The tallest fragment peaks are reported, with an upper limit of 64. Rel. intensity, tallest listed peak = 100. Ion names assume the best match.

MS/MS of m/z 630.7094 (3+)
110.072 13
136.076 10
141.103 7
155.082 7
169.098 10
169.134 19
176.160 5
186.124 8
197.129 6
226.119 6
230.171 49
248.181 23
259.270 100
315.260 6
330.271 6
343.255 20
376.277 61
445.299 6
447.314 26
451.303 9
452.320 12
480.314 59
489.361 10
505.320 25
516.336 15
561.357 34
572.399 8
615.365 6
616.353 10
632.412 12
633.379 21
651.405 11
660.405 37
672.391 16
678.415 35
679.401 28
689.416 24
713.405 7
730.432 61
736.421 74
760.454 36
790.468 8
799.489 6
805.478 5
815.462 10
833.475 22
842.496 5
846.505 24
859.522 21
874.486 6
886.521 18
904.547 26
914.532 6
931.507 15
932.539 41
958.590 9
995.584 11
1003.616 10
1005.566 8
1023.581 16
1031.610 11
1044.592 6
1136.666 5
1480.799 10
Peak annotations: 376.277 [y1+] | 447.314 [y2+] | 561.357 [y3+] | 689.416 [y4+] | 760.454 [y5+] | 859.522 [y6+] | 958.590 [y7+] | 445.299 [b2+] | 516.336 [b3+] | 679.401 [b4+] | 736.421 [b5+] | 833.475 [b6+] | 932.539 [b7+] | 1031.610 [b8+] | 672.391 [y4-NH3+] | 842.496 [y6-NH3+] | 815.462 [b6-H2O+] | 914.532 [b7-H2O+] | 713.405 [b12-H2O++] | 330.271 [a1+] | 651.405 [a4+] | 805.478 [a6+] | 904.547 [a7+] | 1003.616 [a8+] | 136.076 [immonium Y] | 230.171 [intact tag]
Peptide: K(tmt)SAYGPVVVAQNAK(tmt)
Match probability: 98%
Next best: none
Mods: a TMT 6/10/11-plex tag on K1 and a TMT 6/10/11-plex tag on K14; Monoisotopic mass: 1889.1140 Da; Error: -4.0 ppm; Cleavages seen: 12 of 13; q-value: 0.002; Protein match: Pyruvate kinase (pyk, P80885); Location: 485-498; Neutral mass: 1889.106 Da; Residues the ladder does not order: K1-S2

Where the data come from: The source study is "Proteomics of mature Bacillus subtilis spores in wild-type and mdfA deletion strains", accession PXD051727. Derived from Bacillus subtilis PY79. Conditions of this sample: strain: PY79; material: mature spores; extract: high pH reversed-phase peptide fraction; fraction: 5. Proteins were proteolysed with trypsin. Instrument: Orbitrap Fusion.